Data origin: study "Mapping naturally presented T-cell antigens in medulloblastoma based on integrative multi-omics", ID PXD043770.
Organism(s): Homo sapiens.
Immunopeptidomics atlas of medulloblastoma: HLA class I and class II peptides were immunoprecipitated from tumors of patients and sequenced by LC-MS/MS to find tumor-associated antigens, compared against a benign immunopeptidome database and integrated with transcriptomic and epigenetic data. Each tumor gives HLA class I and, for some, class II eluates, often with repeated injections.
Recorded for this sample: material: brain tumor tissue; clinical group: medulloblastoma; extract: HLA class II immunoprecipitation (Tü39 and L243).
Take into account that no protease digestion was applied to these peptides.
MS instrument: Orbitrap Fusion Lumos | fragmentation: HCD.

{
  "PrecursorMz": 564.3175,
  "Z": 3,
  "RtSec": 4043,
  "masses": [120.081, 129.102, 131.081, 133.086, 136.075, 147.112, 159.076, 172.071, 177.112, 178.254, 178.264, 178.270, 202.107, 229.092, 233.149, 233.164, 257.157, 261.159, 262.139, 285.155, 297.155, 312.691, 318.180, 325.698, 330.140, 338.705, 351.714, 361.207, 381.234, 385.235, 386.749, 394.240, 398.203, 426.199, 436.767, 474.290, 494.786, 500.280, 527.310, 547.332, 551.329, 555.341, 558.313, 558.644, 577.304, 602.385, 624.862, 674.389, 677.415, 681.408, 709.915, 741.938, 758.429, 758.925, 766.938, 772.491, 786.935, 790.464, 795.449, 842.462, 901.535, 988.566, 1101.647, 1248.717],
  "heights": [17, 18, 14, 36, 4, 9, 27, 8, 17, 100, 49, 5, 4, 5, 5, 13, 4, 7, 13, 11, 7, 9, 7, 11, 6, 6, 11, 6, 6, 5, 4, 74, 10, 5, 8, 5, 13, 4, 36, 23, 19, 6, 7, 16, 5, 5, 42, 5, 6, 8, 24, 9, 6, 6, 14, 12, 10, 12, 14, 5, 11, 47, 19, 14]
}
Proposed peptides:
1. TGNGLFLSEGLKLVDK: secure, 99%
Intensity explained: 49% | Order not shown by the fragments: G10-L11
What each peak is: 120.08: Imm-F | 129.10: y1-H2O | 131.08: a2 | 147.11: y1 | 159.08: b2 | 172.07: GN internal | 229.09: GNG internal | 233.16: LF-CO internal | 261.16: LF internal | 262.14: y2 | 285.16: NGL internal | 318.18: GLF internal | 330.14: b4 | 361.21: y3 | 386.75: y7 2+ | 426.20: b5-NH3 | 474.29: y4 | 494.79: y9 2+ | 551.33: y10 2+ | 558.31: precursor-H2O 3+ | 558.64: precursor-NH3 3+ | 602.39: y5 | 624.86: y11 2+ | 681.41: y12 2+ | 709.92: y13 2+ | 758.43: y14-NH3 2+ | 758.93: y14-NH3 2+ iso1 | 766.94: y14 2+ | 772.49: y7 | 786.94: y15-NH3 2+ | 795.45: y15 2+ | 901.54: y8 | 988.57: y9 | 1101.65: y10 | 1248.72: y11